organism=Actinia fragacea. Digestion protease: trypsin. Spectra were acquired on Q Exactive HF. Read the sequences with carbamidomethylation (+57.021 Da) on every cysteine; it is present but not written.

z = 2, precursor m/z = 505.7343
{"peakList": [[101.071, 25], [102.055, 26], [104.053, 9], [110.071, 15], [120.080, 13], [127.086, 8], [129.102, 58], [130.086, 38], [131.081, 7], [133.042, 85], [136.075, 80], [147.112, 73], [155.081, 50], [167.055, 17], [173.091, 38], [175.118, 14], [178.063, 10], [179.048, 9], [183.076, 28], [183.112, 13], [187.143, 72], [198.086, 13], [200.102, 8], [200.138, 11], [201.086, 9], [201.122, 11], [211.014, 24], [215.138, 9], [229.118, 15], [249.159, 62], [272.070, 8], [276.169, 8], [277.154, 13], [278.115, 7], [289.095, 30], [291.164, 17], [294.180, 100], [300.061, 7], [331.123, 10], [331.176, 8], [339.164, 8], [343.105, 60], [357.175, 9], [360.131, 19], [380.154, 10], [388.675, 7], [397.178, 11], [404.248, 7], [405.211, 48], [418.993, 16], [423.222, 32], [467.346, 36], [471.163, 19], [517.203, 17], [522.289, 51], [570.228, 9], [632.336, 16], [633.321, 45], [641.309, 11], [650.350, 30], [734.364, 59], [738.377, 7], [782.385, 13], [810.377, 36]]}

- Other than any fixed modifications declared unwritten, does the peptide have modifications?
  No reportable modification.

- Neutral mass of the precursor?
  First m/z − 1.00728, then × 2: 1009.454 Da.

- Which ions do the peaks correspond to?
    147.11 y1
  294.18 y2
  423.22 y3
  522.29 y4
  650.35 y5
  810.38 y6
  201.09 b2
  129.10 y1-H2O
  130.09 y1-NH3
  276.17 y2-H2O
  277.15 y2-NH3
  405.21 y3-H2O
  632.34 y5-H2O
  633.32 y5-NH3
  397.18 y6-NH3++
  183.08 b2-H2O
  343.11 b3-H2O
  471.16 b4-H2O
  570.23 b5-H2O
  102.06 a1
  173.09 a2
  201.12 VE-CO internal
  229.12 VE internal
  289.10 CQ internal
  339.16 QVE-H2O internal
  357.18 QVE internal
  360.13 ACQ internal
  517.20 CQVE internal
  101.07 immonium Q
  120.08 immonium F
  133.04 immonium C(cam)

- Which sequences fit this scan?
  EACQVEFK
Probability correct: 99%
Alternatives: none in contention